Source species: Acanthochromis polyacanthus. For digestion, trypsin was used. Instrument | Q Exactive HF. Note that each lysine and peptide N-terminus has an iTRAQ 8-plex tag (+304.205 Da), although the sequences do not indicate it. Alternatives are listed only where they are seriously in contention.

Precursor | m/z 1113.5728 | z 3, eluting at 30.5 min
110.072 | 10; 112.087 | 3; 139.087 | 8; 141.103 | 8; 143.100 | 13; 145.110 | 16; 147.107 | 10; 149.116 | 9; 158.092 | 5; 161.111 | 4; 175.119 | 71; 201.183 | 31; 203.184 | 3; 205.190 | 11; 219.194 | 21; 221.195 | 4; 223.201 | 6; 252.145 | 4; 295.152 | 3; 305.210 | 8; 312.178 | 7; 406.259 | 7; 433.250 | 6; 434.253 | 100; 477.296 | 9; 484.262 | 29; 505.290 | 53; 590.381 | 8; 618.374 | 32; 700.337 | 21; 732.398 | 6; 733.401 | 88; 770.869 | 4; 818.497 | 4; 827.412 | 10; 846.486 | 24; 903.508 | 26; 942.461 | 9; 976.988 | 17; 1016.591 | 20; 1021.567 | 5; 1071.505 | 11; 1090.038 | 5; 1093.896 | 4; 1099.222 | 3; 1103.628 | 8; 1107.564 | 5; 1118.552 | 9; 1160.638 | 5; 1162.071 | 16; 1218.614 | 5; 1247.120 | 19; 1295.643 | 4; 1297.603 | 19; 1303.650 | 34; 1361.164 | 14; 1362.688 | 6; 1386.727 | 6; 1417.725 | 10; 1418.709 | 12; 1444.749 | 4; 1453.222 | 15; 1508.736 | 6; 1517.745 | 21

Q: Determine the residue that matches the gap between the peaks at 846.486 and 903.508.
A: That is a gap of 57.022, so it matches glycine (G) (residue mass 57.021).

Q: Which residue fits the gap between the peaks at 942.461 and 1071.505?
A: The residue matching the gap of 129.044 is glutamate (E), residue mass 129.043.

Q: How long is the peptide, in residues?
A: Peptide length = 28 residues.

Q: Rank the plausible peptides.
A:
1) EALDLGISGPEGIEISRPEELESEATHR: secure

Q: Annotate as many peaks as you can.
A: imm H 110.072; imm R-NH3 112.087; y1-NH3 158.092; y1 175.119; y2-NH3 295.152; cleaved tag 305.210; y2 312.178; a1 406.259; b1 434.253; a2 477.296; y4 484.262; b2 505.290; a3 590.381; b3 618.374; y6 700.337; b4 733.401; y13^2+ 770.869; a5 818.497; y14^2+ 827.412; b5 846.486; b6 903.508; y8 942.461; y17^2+ 976.988; b7 1016.591; b17^2+ 1021.567; y9 1071.505; y19^2+ 1090.038; b8 1103.628; prec-H2O^3+ 1107.564; y20^2+ 1118.552; b9 1160.638; y21^2+ 1162.071; y22^2+ 1218.614; y23^2+ 1247.120; y11 1297.603; y24^2+ 1303.650; y25^2+ 1361.164; b11 1386.727; y26^2+ 1417.725; y27^2+ 1453.222

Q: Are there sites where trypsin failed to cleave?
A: None present.